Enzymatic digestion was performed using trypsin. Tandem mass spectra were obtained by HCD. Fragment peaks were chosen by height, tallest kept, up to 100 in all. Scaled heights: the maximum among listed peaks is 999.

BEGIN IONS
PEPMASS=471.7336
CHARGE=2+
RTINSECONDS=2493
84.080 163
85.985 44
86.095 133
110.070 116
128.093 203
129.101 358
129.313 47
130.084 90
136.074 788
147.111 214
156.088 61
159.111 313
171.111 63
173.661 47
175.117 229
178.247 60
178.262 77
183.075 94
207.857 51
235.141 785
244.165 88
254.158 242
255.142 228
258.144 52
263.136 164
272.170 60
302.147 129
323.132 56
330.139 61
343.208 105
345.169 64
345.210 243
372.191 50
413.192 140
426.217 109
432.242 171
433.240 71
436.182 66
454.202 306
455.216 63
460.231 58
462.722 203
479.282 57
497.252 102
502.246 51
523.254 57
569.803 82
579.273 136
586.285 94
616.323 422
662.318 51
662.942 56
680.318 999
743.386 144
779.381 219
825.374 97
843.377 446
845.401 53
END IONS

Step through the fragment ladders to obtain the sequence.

The neutral mass calculated from the precursor m/z 471.7336 and charge 2+ is 941.453 Da.

y series, C-terminal residue first, counted from water plus a proton (19.018):
y1 147.111: +128.093 = K
y3 345.210: +198.099 = possibly P + T (order not shown)
y4 432.242: +87.032 = S
y5 579.273: +147.031 = M(+15.99)
y6 680.318: +101.045 = T
y7 843.377: +163.059 = Y
From the last y ion to the whole peptide (MH+): 99.08 = V

The steps fix VYTM[Oxidation]S<198.099>K, where a mass stands for residues that they leave open.

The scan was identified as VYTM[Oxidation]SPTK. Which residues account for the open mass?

PT weighs 198.100, for the gap of 198.099.
Its calculated mass is 941.453 Da, and the precursor gives 941.453.

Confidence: very strong, 99%
Annotation: 84.080 = immonium K-NH3, 129.101 = y1-H2O, 130.084 = y1-NH3, 136.074 = immonium Y, 147.111 = y1, 235.141 = a2, 263.136 = b2, 345.210 = y3, 413.192 = y7-H2O++, 432.242 = y4, 462.722 = parent-H2O++, 579.273 = y5, 616.323 = y6-CH4SO, 662.318 = y6-H2O, 680.318 = y6, 779.381 = y7-CH4SO, 825.374 = y7-H2O, 843.377 = y7